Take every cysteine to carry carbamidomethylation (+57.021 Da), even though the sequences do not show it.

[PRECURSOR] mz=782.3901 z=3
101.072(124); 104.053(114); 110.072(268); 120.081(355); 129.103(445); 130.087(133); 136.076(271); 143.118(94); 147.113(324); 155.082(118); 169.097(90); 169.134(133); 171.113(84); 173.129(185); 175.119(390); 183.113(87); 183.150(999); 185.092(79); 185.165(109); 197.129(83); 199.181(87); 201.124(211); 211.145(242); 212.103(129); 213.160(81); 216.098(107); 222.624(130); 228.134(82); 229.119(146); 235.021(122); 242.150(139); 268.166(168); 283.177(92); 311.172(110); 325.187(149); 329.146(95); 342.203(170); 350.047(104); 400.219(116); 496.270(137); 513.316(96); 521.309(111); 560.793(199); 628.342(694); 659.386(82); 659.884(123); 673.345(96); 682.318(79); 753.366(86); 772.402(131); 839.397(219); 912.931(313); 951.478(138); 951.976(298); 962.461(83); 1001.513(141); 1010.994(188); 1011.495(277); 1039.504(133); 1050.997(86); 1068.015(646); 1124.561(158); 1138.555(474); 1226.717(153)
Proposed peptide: PLGGPVFSQVSDCDRLEQNVK
Est. probability: 90%
Chemical formula: C100H161N29O34S
Calculated monoisotopic mass: 2344.1481 Da
Bond coverage: 9 of 20
Species: Homo sapiens
Neutral mass: 2344.148 Da
Order taken from the database: S8-V10, S11-V20
Fragment assignments: a2 at 183.150, y19(2+) at 1068.015, y1-H2O at 129.103, immonium F at 120.081, y1 at 147.113, y15(2+) at 912.931, y17(2+) 13C at 1011.495, b2 at 211.145, y14(2+) at 839.397, y17(2+) at 1010.994, b3 at 268.166, y20(2+) at 1124.561, b4 at 325.187, y1-NH3 at 130.087, y18(2+) at 1039.504, GGP internal at 212.103, immonium Q at 101.072, b6 at 521.309, GGPV internal at 311.172, y16(2+) at 962.461, LGG internal at 228.134, y11(2+) at 682.318

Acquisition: The specimen is from Homo sapiens. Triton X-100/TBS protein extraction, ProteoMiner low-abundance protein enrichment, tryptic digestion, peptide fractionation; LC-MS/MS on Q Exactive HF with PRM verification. The sample: material: kidney tissue; method: LC-MS/MS, Q Exactive HF. The fragments were produced by HCD.